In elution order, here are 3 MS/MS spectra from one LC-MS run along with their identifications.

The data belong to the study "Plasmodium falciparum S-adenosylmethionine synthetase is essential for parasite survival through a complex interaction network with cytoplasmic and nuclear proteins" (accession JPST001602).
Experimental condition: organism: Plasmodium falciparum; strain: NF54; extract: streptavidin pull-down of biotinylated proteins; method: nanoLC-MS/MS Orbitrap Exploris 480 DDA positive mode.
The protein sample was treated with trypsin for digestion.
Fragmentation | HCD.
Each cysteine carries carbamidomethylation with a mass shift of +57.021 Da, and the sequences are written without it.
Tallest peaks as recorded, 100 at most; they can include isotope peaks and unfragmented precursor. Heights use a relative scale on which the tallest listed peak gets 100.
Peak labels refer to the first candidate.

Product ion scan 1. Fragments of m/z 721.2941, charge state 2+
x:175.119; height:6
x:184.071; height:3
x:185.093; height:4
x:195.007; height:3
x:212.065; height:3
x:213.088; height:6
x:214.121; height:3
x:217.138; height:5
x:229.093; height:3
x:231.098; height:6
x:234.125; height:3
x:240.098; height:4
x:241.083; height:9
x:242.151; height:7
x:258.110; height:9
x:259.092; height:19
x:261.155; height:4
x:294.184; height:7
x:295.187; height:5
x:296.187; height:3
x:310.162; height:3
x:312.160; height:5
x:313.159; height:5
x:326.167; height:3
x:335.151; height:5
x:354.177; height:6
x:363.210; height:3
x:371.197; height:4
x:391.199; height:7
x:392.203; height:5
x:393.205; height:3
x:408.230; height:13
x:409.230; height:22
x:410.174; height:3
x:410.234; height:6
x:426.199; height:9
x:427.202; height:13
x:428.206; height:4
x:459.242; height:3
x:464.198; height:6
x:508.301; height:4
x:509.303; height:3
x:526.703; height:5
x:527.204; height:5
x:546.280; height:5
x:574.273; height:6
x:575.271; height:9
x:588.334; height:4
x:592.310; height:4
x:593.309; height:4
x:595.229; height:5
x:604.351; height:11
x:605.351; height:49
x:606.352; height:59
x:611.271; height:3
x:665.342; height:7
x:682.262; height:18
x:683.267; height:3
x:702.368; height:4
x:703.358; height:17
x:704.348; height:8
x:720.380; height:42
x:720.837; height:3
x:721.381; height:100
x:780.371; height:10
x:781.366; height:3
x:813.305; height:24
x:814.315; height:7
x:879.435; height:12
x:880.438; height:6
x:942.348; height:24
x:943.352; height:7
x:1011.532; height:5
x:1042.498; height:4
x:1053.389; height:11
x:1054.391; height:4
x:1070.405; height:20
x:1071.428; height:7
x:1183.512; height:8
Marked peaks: 175.12 -> y1 +R, 335.15 -> y2 +C, 464.20 -> y3 +E, 595.23 -> y4 +M, 682.26 -> y5 +S, 813.31 -> y6 +M, 942.35 -> y7 +E, 1070.41 -> y8 +Q, 259.09 -> b2 +EE, 1053.39 -> y8-NH3, 526.70 -> y8-H2O++, 241.08 -> b2-H2O, 611.27 -> b5-H2O, 231.10 -> a2, 527.20 -> y8-H2O++ isotope, 683.27 -> y5 isotope, 814.32 -> y6 isotope, 943.35 -> y7 isotope, 1054.39 -> y8-NH3 isotope
Peptide call: EEIQEMSMECR
Confidence: very strong, 99%
Chemical formula: C55H92N16O23S3; Mass error: +3.7 ppm; Order not shown by the fragments: none

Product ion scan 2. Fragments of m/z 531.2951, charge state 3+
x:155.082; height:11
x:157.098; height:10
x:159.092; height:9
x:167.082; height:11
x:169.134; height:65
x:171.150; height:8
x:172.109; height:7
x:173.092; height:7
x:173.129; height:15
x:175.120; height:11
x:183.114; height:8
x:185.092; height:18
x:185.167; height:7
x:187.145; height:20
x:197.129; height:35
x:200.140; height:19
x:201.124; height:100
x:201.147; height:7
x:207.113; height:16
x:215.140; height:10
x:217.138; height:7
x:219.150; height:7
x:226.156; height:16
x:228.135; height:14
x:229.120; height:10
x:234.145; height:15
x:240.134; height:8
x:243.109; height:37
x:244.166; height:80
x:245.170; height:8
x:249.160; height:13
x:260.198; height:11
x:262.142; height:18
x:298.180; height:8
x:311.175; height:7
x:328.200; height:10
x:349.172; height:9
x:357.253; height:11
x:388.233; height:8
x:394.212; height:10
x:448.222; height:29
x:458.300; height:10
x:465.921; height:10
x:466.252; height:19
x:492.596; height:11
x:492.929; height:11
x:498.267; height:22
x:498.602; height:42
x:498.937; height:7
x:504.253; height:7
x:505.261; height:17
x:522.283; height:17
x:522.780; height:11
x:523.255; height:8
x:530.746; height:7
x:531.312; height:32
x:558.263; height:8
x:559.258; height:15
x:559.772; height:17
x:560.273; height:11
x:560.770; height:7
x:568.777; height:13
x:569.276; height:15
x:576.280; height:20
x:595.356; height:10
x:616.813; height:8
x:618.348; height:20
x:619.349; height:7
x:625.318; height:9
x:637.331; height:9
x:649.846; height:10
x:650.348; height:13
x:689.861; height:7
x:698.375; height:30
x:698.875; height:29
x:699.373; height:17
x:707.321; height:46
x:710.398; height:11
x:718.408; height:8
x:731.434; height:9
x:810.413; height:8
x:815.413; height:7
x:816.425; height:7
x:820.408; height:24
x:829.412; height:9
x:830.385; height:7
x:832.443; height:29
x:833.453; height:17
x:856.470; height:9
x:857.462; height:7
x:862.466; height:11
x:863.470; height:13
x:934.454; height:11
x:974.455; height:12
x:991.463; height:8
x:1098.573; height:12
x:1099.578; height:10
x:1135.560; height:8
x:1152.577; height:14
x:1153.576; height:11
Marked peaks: 244.17 -> y2 +PK, 357.25 -> y3 +L, 458.30 -> y4 +T, 595.36 -> y5 +H, 298.18 -> y5++, 856.47 -> y7 +FN, 1098.57 -> y9 +NQ, 649.85 -> y11++ +SI, 698.38 -> y12++ +P, 465.92 -> y12+++, 498.27 -> y13+++ +P, 197.13 -> b2 +VP, 226.16 -> y2-H2O, 689.86 -> y12-NH3++, 169.13 -> a2, 637.33 -> int. PPSINQ, 245.17 -> y2 isotope, 650.35 -> y11++ isotope, 698.88 -> y12++ isotope, 699.37 -> y12++ 2nd isotope, 1099.58 -> y9 isotope
Peptide call: VPPSINQFNHTLPK
Confidence: very strong, 99%
Chemical formula: C73H114N20O20; Mass error: +7.3 ppm; Order not shown by the fragments: S4-I5, N6-Q7, F8-N9, P13-K14
Further peaks fit a co-eluting peptide: AGNLMQWDK, charge 2, m/z 531.76; its peaks: 243.11 -> b3, 262.14 -> y2, 448.22 -> y3, 576.28 -> y4, 707.32 -> y5, 820.41 -> y6, 934.45 -> y7, 991.46 -> y8

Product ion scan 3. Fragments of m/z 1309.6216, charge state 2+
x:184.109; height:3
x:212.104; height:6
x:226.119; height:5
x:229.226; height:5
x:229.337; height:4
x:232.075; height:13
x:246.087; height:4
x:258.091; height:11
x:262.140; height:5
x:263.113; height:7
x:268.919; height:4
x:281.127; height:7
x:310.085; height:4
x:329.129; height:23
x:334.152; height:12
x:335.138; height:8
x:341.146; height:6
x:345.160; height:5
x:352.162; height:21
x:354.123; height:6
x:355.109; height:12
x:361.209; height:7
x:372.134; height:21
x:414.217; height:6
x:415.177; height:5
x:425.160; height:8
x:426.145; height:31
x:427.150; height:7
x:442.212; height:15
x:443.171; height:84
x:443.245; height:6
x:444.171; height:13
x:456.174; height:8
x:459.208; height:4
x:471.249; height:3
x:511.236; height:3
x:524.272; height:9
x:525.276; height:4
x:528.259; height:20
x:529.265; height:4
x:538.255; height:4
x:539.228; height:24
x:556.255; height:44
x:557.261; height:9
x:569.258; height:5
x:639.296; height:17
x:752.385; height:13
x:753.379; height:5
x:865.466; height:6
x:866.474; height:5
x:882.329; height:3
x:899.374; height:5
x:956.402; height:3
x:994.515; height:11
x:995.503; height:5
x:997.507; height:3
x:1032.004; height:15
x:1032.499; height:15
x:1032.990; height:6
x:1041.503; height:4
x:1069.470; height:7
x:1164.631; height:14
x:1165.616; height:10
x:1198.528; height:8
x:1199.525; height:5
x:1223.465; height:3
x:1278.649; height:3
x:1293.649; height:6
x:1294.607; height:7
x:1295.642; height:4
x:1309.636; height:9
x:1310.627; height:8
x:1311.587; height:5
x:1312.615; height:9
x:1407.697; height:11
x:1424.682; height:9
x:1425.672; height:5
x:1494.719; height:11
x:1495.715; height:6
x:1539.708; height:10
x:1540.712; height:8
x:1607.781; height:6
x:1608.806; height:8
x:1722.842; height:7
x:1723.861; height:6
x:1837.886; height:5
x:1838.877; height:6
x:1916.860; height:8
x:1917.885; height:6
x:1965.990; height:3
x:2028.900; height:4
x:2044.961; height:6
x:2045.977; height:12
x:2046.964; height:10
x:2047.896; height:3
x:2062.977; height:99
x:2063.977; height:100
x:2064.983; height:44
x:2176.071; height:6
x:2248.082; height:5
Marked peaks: 262.14 -> y2 +DK, 361.21 -> y3 +V, 524.27 -> y4 +Y, 639.30 -> y5 +D, 752.39 -> y6 +I, 865.47 -> y7 +I, 994.52 -> y8 +E, 1164.63 -> y10 +GI, 1293.65 -> y11 +E, 1407.70 -> y12 +N, 1494.72 -> y13 +S, 1722.84 -> y15 +DL, 1837.89 -> y16 +D, 2062.98 -> y18 +PQ, 1032.00 -> y18++, 2176.07 -> y19 +I, 212.10 -> b2 +NP, 372.13 -> b3 +C, 443.17 -> b4 +A, 556.26 -> b5 +I, 2044.96 -> y18-H2O, 2045.98 -> y18-NH3, 354.12 -> b3-H2O, 355.11 -> b3-NH3, 425.16 -> b4-H2O, 426.15 -> b4-NH3, 539.23 -> b5-NH3, 184.11 -> a2, 415.18 -> a4, 528.26 -> a5, 226.12 -> int. PQ, 232.08 -> int. CA, 258.09 -> int. PC, 329.13 -> int. PCA, 341.15 -> int. PQD, 345.16 -> int. CAI, 442.21 -> int. PCAI, 456.17 -> int. PQDD, 471.25 -> int. EIID, 569.26 -> int. PQDDL, 427.15 -> b4-NH3 isotope, 444.17 -> b4 isotope, 525.28 -> y4 isotope, 529.27 -> a5 isotope, 557.26 -> b5 isotope, 866.47 -> y7 isotope, 1032.50 -> y18++ isotope, 1495.72 -> y13 isotope, 1838.88 -> y16 isotope, 2046.96 -> y18-NH3 isotope, 2063.98 -> y18 isotope, 2064.98 -> y18 2nd isotope
Peptide call: NPCAIPQDDLSNEGIEIIDYVDK
Confidence: very strong, 99%
Chemical formula: C112H176N28O42S; Mass error: +2.6 ppm; Order not shown by the fragments: N1-P2, P6-Q7, D9-L10, G14-I15, D22-K23